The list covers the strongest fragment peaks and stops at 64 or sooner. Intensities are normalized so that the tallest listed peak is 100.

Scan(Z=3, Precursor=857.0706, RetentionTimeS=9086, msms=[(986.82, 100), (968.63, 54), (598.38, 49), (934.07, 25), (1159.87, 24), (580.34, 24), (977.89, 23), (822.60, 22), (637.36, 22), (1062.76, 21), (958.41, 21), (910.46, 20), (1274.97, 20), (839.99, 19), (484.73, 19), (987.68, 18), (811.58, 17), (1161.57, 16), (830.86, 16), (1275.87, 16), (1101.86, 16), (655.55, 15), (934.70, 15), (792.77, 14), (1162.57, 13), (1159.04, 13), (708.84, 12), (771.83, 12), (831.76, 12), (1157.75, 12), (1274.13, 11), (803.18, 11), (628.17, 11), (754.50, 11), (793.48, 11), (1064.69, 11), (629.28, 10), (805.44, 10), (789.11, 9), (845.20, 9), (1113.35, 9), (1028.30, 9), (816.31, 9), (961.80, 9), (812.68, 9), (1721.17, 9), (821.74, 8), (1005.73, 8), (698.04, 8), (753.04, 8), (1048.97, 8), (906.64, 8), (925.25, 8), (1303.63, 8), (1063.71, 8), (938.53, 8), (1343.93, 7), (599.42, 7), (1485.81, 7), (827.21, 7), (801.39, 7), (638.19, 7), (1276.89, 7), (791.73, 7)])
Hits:
1. TGDAGPVGPPGPPGPPGPPGPPSGGFDFS	high, 90%
Modifications: none
Molecular formula: C117H165N29O37
Calculated monoisotopic mass: 2568.1921 Da
Precursor mass error: -0.8 ppm
Intensity explained: 38%
Bonds covered: 11 of 28
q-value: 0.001
From protein: Alpha1 chain of type I collagen (COL1A1, A0A1S7J210)
Taxon: Sus scrofa
Residues whose order the peaks leave open: T1-V7, P9-G11, P12-G14, P16-G17, P19-G20, P21-G25, F28-S29
Annotation: 986.82 y(22)^2, 598.38 b(7), 580.34 b(7)-H2O, 637.36 b(8)-H2O, 910.46 y(9), 1161.57 y(12), 830.86 b(20)^2, 1101.86 b(26)^2, 655.55 b(8), 1162.57 y(12) isotope, 1159.04 b(27)^2, 1157.75 b(14), 628.17 b(15)^2, 1064.69 y(11), 1028.30 b(25)^2, 906.64 b(11), 599.42 b(7) isotope, 638.19 b(8)-H2O isotope

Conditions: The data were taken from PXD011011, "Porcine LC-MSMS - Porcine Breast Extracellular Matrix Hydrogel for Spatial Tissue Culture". Species sampled: Sus scrofa domesticus. Breast fatty tissue homogenised, defatted, decellularised with Triton X-100 or CHAPSO plus lipase, lyophilised; ECM proteins extracted with NaCl and urea/thiourea gradient, pooled, dialysed; LC-MS/MS on LTQ Orbitrap Elite. Conditions of this sample: material: decellularized breast fatty tissue extracellular matrix. Digestion: trypsin. Mass spectrometer used: LTQ Orbitrap Elite. MS2 resolution: low (0.5 m/z tolerance).